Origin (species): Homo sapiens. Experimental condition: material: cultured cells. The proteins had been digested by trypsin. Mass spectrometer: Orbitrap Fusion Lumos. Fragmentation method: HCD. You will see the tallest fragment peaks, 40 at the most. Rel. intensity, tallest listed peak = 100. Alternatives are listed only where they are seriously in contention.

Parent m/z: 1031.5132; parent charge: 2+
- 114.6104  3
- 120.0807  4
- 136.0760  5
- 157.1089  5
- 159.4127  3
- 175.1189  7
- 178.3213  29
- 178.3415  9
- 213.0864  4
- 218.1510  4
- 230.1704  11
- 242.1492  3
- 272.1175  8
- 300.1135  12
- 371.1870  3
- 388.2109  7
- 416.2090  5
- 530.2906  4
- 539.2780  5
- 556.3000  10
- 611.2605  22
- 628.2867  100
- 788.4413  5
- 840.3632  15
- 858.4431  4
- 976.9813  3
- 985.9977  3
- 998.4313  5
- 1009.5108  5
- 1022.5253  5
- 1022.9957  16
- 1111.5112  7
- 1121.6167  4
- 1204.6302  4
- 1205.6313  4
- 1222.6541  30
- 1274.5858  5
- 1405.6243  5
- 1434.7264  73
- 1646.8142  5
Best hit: RC(cam)VPDPDTGLYMLQLAGR
Assignment confidence: 99%
Calculated monoisotopic mass: 2061.0136 Da | Intensity explained: 76% | Bond coverage: 9 of 17 | Organism: Homo sapiens
Fragment annotation:
628.2867,b5
1434.7264,y13
1222.6541,y11
611.2605,b5-NH3
1022.9957,precursor-NH3(2+)
840.3632,b7
300.1135,b2-NH3
1111.5112,b10
388.2109,a3
175.1189,y1
998.4313,b9
136.0760,imm Y
157.1089,y1-H2O
788.4413,y7
1646.8142,y15
1405.6243,b12
1022.5253,precursor-H2O(2+)
416.2090,b3
1274.5858,b11
213.0864,internal PD
1205.6313,y11-NH3
1121.6167,y10
1204.6302,y11-H2O
242.1492,internal LQ